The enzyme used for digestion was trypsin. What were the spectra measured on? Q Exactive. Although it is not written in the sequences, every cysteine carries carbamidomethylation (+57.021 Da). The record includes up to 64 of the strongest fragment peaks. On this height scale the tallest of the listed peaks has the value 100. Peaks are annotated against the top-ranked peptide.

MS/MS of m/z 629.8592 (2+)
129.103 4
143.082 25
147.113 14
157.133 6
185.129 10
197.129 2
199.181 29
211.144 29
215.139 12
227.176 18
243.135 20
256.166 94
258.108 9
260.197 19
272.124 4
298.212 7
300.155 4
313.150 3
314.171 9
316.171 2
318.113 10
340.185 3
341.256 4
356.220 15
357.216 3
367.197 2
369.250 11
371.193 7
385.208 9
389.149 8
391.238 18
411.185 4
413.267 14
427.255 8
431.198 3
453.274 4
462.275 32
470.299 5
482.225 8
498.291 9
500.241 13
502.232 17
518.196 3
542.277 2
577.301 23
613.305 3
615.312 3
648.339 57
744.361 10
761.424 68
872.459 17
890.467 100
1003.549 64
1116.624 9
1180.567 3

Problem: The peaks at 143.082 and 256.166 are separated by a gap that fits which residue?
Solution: Peak-to-peak difference 113.084; matches leucine or isoleucine (L/I), residue mass 113.084.

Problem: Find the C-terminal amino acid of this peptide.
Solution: K (lysine).

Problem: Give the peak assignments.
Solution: y1 +K at 147.113; y2 +L at 260.197; y3 +M at 391.238; y4 +A at 462.275; y5 +D at 577.301; y6 +A at 648.339; y7 +I at 761.424; y8 +E at 890.467; y9 +L at 1003.549; b2 +AA at 143.082; b3 +L at 256.166; b4 +L at 369.250; b5 +E at 498.291; y1-H2O at 129.103; y8-H2O at 872.459; a4 at 341.256; a5 at 470.299; internal AL-CO at 157.133; internal AL at 185.129; internal LL-CO at 199.181; internal LE-CO at 215.139; internal LL at 227.176; internal LE at 243.135; internal ADA at 258.108; internal ALL at 298.212; internal IAD at 300.155; internal EIA at 314.171; internal AML at 316.171; internal DAM at 318.113; internal LLE at 356.220; internal IADA at 371.193; internal ADAM at 389.149; internal ALLE at 427.255; internal DAML at 431.198

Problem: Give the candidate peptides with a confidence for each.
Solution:
  AALLEIADAMLK [0.99]

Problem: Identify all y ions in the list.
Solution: y1, y2, y3, y4, y5, y6, y7, y8 and y9.